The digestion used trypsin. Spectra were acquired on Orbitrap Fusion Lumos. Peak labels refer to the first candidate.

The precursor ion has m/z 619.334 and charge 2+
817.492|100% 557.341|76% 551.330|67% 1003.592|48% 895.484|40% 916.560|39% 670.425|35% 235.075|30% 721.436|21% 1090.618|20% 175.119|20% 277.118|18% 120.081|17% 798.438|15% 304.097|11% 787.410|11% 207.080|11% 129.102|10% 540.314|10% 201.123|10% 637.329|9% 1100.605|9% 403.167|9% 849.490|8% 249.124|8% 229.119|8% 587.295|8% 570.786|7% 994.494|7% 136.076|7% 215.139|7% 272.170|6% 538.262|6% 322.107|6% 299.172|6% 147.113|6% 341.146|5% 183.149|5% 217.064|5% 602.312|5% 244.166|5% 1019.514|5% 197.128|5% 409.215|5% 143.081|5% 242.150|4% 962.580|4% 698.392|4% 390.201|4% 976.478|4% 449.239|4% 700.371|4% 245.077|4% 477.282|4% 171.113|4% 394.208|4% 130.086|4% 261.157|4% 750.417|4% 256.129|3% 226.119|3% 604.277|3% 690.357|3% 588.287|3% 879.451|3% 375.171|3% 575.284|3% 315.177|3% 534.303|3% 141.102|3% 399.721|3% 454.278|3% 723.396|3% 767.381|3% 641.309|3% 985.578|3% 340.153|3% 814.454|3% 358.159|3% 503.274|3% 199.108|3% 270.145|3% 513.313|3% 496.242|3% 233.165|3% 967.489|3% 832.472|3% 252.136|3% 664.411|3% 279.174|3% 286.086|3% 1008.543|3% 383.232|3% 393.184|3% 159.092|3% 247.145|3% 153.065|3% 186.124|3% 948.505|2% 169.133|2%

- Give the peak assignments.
  y1 +R 175.119, y5 557.341, y5++ 279.174, y6 +L 670.425, y7 +F 817.492, y8 +V 916.560, y9 +S 1003.592, y10 +S 1090.618, b2 +M[Oxidation]S 235.075, b3 +S 322.107, y5-NH3 540.314, y9-H2O 985.578, b2-H2O 217.064, b3-H2O 304.097, b4-H2O 403.167, a2 207.080, int. PT-CO 171.113, int. PT 199.108, int. VF 247.145, int. PTA-H2O 252.136, int. PTA 270.145, int. LPTA 383.232, F immonium 120.081

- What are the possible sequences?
  M[Oxidation]SSVFLPTAIR 99%

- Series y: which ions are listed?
  y1, y5, y6, y7, y8, y9 and y10.

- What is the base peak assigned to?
  It is y7 at m/z 817.492: the last 7 residues (FLPTAIR), charge 1+.

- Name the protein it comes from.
  Uncharacterized protein (g.22145, A0A1B6GCI3, Cuerna arida), residues 2843 to 2853.